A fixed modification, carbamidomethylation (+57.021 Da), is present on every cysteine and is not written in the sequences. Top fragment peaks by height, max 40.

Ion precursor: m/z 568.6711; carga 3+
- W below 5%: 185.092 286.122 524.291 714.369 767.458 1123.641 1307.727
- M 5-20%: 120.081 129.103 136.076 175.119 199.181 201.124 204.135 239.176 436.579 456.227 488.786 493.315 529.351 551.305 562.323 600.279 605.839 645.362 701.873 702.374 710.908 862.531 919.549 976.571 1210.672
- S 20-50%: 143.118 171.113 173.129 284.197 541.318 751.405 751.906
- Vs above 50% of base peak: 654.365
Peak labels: 120.081 [immonium F]; 143.118 [a2]; 171.113 [b2]; 175.119 [y1]; 185.092 [internal PS]; 284.197 [b3]; 488.786 [y9++]; 529.351 [y4]; 562.323 [y10++]; 605.839 [y11++]; 645.362 [y12-H2O++]; 654.365 [y12++]; 710.908 [y13++]; 862.531 [y7]; 919.549 [y8]; 976.571 [y9]; 1123.641 [y10]; 1210.672 [y11]; 1307.727 [y12]
Likeliest peptide: AVLLPSFGGPHVLQLR (high)
Modifications: none | Monoisotopic mass: 1702.9883 Da | Error: +1.9 ppm | Neutral mass: 1702.991 Da

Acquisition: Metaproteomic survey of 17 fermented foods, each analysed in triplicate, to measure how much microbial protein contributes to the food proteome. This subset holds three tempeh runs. Sample details: material: tempeh; extract: SDS lysate, S-Trap tryptic peptides. The proteins had been digested by trypsin. The mass spectrometer used was Orbitrap Exploris 480, with HCD as the fragmentation method.